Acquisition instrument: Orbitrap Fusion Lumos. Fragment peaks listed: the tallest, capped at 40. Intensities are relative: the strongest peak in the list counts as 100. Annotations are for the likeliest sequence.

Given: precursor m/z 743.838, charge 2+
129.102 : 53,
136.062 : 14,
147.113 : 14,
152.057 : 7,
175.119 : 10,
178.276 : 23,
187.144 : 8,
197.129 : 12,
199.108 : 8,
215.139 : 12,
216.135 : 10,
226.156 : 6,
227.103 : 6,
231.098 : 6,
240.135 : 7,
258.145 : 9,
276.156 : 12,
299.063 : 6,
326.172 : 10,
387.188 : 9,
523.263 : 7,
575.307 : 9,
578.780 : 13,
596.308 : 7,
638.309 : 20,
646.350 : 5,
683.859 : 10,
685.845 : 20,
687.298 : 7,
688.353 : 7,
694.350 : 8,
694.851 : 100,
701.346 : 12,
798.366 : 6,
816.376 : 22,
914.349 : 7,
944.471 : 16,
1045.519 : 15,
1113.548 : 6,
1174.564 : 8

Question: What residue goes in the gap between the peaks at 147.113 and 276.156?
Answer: For a gap of 129.043, the match is glutamate (E), with residue mass 129.043.

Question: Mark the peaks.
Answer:
147.113  y1
276.156  y2
575.307  y5
914.349  y8
687.298  y12(2+)
215.139  b2
688.353  b6
129.102  y1-18
258.145  y2-18
387.188  y3-18
701.346  y7-98
816.376  y8-98
944.471  y9-98
1045.519  y10-98
523.263  y10-98(2+)
1174.564  y11-98
638.309  y12-98(2+)
197.129  b2-18
326.172  b3-18
1113.548  b11-98
187.144  a2
694.851  prec-98(2+)
231.098  internal TE

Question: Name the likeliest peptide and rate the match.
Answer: LTETKDGS(ph)GLEEK (99%)

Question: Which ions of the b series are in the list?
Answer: b2 and b6.

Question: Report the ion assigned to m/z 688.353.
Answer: m/z 688.353 is b6: the first 6 residues (LTETKD), charge 1+.